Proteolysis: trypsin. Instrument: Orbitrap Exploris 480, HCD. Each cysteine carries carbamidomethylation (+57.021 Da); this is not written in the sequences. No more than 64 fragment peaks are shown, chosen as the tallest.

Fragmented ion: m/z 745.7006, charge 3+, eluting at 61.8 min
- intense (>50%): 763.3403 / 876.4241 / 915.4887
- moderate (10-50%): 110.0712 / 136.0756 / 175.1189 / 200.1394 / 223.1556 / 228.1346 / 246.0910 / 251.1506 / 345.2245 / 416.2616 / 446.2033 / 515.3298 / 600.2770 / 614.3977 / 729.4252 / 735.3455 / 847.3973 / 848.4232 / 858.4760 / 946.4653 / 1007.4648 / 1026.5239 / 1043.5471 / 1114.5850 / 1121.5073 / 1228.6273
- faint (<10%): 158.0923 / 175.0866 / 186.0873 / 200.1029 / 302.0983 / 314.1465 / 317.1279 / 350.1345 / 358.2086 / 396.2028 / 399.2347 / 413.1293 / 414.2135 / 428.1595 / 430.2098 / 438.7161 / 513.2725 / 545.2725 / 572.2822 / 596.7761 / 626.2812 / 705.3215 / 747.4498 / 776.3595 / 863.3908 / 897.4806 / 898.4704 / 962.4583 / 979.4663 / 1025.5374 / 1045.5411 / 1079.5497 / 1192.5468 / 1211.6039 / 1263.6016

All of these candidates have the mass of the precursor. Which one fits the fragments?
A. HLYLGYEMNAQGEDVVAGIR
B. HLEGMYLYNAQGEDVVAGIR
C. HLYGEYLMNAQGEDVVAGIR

C
Matched fragment ions of the b and y series: 19 for A, 16 for B and 21 for C.

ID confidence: 99%
Annotation: immonium H 110.0712; immonium Y 136.0756; y(1)-NH3 158.0923; y(1) 175.1189; int NA 186.0873; int AQ 200.1029; a(2) 223.1556; int VAG 228.1346; int MN 246.0910; b(2) 251.1506; int GED 302.0983; int NAQ 314.1465; int MNA 317.1279; y(3) 345.2245; int YGE 350.1345; b(3)-H2O 396.2028; y(4)-NH3 399.2347; b(3) 414.2135; y(4) 416.2616; int LMNA 430.2098; b(7)^2+ 438.7161; y(10)-H2O^2+ 513.2725; y(5) 515.3298; a(5) 572.2822; b(10)^2+ 596.7761; b(5) 600.2770; y(6) 614.3977; y(7) 729.4252; a(6) 735.3455; b(6) 763.3403; y(8) 858.4760; b(7) 876.4241; y(9)-H2O 897.4806; y(9)-NH3 898.4704; y(9) 915.4887; a(8) 979.4663; b(8) 1007.4648; y(10)-H2O 1025.5374; y(10)-NH3 1026.5239; y(10) 1043.5471; y(11) 1114.5850; b(9) 1121.5073; b(10) 1192.5468; y(12)-NH3 1211.6039; y(12) 1228.6273